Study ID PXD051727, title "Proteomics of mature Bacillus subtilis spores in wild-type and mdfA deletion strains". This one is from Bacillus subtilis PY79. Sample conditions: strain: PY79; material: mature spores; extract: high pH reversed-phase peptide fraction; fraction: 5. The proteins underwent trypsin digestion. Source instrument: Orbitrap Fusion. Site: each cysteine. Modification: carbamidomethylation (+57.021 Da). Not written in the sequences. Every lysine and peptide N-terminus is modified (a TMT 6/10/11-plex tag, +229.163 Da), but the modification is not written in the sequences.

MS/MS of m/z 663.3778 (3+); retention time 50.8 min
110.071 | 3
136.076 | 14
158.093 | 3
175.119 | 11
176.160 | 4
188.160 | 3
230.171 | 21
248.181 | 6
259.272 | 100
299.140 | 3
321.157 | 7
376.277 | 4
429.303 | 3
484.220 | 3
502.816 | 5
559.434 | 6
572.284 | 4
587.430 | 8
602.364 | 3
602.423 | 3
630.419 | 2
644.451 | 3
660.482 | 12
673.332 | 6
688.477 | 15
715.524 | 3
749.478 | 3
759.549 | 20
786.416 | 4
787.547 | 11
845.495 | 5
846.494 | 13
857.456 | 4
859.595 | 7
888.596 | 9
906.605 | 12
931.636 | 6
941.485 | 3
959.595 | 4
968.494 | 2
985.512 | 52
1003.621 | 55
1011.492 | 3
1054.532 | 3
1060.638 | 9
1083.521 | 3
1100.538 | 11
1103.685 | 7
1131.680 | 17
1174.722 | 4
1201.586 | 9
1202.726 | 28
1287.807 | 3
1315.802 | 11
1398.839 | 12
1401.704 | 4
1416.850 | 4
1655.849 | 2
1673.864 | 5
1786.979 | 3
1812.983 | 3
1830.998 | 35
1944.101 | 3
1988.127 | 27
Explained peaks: y1 (175.119), y4 (572.284), y5 (673.332), y6 (786.416), y7 (857.456), y9 (985.512), y10 (1100.538), y11 (1201.586), y13 (1401.704), b1 (587.430), b2 (688.477), b3 (787.547), b4 (888.596), b5 (1003.621), b6 (1060.638), b7 (1131.680), b8 (1202.726), b9 (1315.802), b10 (1416.850), y1-NH3 (158.093), y2-NH3 (321.157), y3-NH3 (484.220), y9-NH3 (968.494), y10-NH3 (1083.521), b10-H2O (1398.839), a1 (559.434), a2 (660.482), a3 (759.549), a7 (1103.685), a8 (1174.722), a9 (1287.807), precursor (1988.127), imm. Y (136.076), tag ion (230.171)
Proposed peptide: KTVTN[Deamidated]GAALTAYYR
Assignment confidence: very high
Modified residues: deamidation on N5
Precursor error: -1.4 ppm
Source protein: Surfactin synthase subunit 1 (srfAA, P27206)
Taxon: Bacillus subtilis
Neutral mass: 1987.112 Da
Stretches of unproven order: A11-Y13